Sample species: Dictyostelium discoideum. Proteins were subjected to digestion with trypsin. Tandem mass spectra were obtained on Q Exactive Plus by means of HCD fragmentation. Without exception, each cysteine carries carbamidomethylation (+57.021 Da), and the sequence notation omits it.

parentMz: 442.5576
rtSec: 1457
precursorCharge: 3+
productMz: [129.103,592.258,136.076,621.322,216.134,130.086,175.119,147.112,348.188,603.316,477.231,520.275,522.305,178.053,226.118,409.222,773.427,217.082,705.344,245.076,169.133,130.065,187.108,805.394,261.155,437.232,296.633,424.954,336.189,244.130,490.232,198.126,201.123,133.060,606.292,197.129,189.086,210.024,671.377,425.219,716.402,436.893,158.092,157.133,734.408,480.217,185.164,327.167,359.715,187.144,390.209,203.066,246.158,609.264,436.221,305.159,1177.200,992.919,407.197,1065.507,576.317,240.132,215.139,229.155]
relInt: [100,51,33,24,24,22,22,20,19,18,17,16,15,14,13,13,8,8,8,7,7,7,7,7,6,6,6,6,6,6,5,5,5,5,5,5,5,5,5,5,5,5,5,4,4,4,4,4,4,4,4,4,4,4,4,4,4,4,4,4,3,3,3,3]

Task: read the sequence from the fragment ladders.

In neutral form, the 3+ precursor at m/z 442.5576 has a mass of 1324.651 Da.

y series, read from the C-terminus, starting from water plus a proton (19.018):
y1 133.060: +114.042 = N
y2 261.155: +128.095 = K
y3 348.188: +87.033 = S
y4 477.231: +129.043 = E
y5 592.258: +115.027 = D
y6 705.344: +113.086 = L/I
Last y ion to MH+: 620.31 = a gap (residues unknown)

b ions, from the N-terminus, starting at a proton (1.007):
b2 244.130: +243.123 = possibly D + K, or R + S (order not shown)
b3 407.197: +163.067 = Y
b4 520.275: +113.078 = L/I
b5 621.322: +101.047 = T
b6 734.408: +113.086 = L/I
b? 1065.507: +331.099 = a gap (residues unknown)
Remainder from the last b ion to MH+ minus water: 242.14 = possibly E + L/I, or K + N (order not shown)

From these steps alone: [gap 243.123]YLTLDESKN. Leu and Ile weigh the same, so both are written L.

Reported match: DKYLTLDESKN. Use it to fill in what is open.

243.123 = DK (calculated 243.122)
Calculated mass 1324.651 Da; observed 1324.651 Da.

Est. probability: 99%
What each peak is: 133.060 = y1, 136.076 = immonium Y, 187.144 = int LT-CO, 189.086 = int ES-CO, 197.129 = int LT-H2O, 215.139 = int LT, 216.134 = a2, 217.082 = int ES, 226.118 = b2-H2O, 244.130 = b2, 245.076 = int DE, 261.155 = y2, 296.633 = y5++, 348.188 = y3, 407.197 = b3, 425.219 = b7++, 477.231 = y4, 520.275 = b4, 592.258 = y5, 603.316 = b5-H2O, 621.322 = b5, 705.344 = y6, 716.402 = b6-H2O, 734.408 = b6, 1065.507 = b9
Apparently also in the isolation window: EGHGVEPVIYAR, 3+, precursor 442.90. Ions: 175.119 = y1, 246.158 = y2, 409.222 = y3, 480.217 = b5, 522.305 = y4, 609.264 = b6